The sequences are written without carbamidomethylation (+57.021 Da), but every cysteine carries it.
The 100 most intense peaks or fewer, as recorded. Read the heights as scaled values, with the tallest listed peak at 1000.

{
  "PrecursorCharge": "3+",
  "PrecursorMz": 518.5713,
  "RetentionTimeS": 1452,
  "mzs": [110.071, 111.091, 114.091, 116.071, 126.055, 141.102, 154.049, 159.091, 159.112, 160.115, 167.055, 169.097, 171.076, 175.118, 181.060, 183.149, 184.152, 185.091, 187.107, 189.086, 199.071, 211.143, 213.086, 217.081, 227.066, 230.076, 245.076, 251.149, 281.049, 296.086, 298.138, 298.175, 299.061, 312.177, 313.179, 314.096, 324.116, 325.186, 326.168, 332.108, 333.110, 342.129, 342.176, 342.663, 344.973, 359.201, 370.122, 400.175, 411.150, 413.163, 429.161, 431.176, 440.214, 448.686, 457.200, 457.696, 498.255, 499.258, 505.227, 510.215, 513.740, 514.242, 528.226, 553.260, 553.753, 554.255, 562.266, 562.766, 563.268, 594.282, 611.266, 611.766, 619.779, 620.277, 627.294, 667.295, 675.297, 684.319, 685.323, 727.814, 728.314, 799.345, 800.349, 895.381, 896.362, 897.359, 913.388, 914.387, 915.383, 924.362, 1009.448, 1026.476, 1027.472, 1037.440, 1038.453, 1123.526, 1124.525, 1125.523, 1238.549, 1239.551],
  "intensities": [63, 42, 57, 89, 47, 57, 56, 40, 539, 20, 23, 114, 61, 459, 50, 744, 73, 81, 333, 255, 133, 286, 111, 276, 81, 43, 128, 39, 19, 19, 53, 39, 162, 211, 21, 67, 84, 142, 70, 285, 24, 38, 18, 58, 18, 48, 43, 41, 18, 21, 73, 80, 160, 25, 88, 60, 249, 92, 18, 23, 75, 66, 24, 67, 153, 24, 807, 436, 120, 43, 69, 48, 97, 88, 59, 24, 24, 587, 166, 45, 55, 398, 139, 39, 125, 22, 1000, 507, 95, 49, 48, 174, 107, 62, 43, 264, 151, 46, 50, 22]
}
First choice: VSEDPINDGEWHR
Estimated probability: 0.99
Next best: none
Chemical formula: C66H96N20O24
Protein match: Basement membrane-specific heparan sulfate proteoglycan core protein (HSPG2, P98160)
Measured neutral mass: 1552.692 Da
Peak labels: 175.118 -> y_1, 312.177 -> y_2, 498.255 -> y_3, 627.294 -> y_4, 684.319 -> y_5, 342.663 -> y_5++, 799.345 -> y_6, 400.175 -> y_6++, 913.388 -> y_7, 457.200 -> y_7++, 1026.476 -> y_8, 513.740 -> y_8++, 1123.526 -> y_9, 562.266 -> y_9++, 1238.549 -> y_10, 619.779 -> y_10++, 727.814 -> y_12++, 187.107 -> b_2, 431.176 -> b_4, 528.226 -> b_5, 667.295 -> y_5-NH3, 895.381 -> y_7-H2O, 896.362 -> y_7-NH3, 448.686 -> y_7-NH3++, 1009.448 -> y_8-NH3, 505.227 -> y_8-NH3++, 553.260 -> y_9-H2O++, 553.753 -> y_9-NH3++, 611.266 -> y_10-NH3++, 675.297 -> y_11-H2O++, 169.097 -> b_2-H2O, 298.138 -> b_3-H2O, 413.163 -> b_4-H2O, 510.215 -> b_5-H2O, 159.112 -> a_2, 183.149 -> internal PI-CO, 185.091 -> internal DP-CO, 189.086 -> internal SE-CO, 199.071 -> internal SE-H2O, 211.143 -> internal PI, 213.086 -> internal DP, 217.081 -> internal SE, 227.066 -> internal ED-H2O, 230.076 -> internal ND, 245.076 -> internal ED, 314.096 -> internal SED-H2O, 324.116 -> internal EDP-H2O, 325.186 -> internal PIN, 326.168 -> internal DPI, 332.108 -> internal SED, 342.129 -> internal EDP, 429.161 -> internal SEDP, 440.214 -> internal DPIN, 110.071 -> H immonium, 159.091 -> W immonium, 160.115 -> a_2 M+1, 184.152 -> internal PI-CO M+1, 313.179 -> y_2 M+1, 333.110 -> internal SED M+1, 499.258 -> y_3 M+1, 514.242 -> y_8++ M+1, 554.255 -> y_9-NH3++ M+1, 562.766 -> y_9++ M+1, 563.268 -> y_9++ M+2, 611.766 -> y_10-NH3++ M+1, 620.277 -> y_10++ M+1, 685.323 -> y_5 M+1, 728.314 -> y_12++ M+1, 800.349 -> y_6 M+1, 897.359 -> y_7-NH3 M+1, 914.387 -> y_7 M+1, 915.383 -> y_7 M+2, 1027.472 -> y_8 M+1, 1124.525 -> y_9 M+1, 1125.523 -> y_9 M+2, 1239.551 -> y_10 M+1

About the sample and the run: In terms of species, the sample is from Homo sapiens. Experimental condition: material: urine; clinical group: healthy; extract: protein fraction (ultrafiltration retentate, digested); fraction: fraction 6; method: LC-MS/MS, Q Exactive. Fragmentation type: HCD.